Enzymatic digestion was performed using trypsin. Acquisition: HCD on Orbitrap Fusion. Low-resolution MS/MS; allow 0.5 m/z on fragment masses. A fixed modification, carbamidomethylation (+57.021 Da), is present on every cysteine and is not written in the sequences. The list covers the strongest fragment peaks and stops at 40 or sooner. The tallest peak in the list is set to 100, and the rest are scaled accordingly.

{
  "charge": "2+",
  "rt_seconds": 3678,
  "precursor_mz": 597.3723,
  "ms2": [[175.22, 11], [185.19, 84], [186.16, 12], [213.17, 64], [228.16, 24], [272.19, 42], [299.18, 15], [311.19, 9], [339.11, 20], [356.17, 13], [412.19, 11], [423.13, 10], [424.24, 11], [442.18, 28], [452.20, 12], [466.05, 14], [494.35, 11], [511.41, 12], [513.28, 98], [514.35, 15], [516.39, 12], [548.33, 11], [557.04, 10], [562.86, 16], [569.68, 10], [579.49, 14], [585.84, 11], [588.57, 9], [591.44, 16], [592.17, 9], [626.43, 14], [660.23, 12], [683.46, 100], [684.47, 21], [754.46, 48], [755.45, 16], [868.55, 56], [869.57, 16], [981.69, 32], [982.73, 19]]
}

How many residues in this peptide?
Its length is 12 residues.

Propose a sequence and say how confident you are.
LVLNAGIAAVPR (near certain)

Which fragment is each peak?
y1: 175.22
y2: 272.19
y4: 442.18
y5: 513.28
y6: 626.43
y7: 683.46
y8: 754.46
y9: 868.55
y10: 981.69
b2: 213.17
b5: 511.41
y4-H2O: 424.24
b5-NH3: 494.35
a2: 185.19
precursor-H2O²⁺: 588.57
y5 M+1: 514.35
y7 M+1: 684.47
y8 M+1: 755.45
y9 M+1: 869.57
y10 M+1: 982.73

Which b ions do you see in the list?
b2 and b5.

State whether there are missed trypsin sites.
The peptide contains none.

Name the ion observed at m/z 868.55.
Identity of m/z 868.55: y9 - the last 9 residues (NAGIAAVPR), charge 1+.

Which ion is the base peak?
The identity of the m/z 683.46 peak is y7: the last 7 residues (GIAAVPR), charge 1+.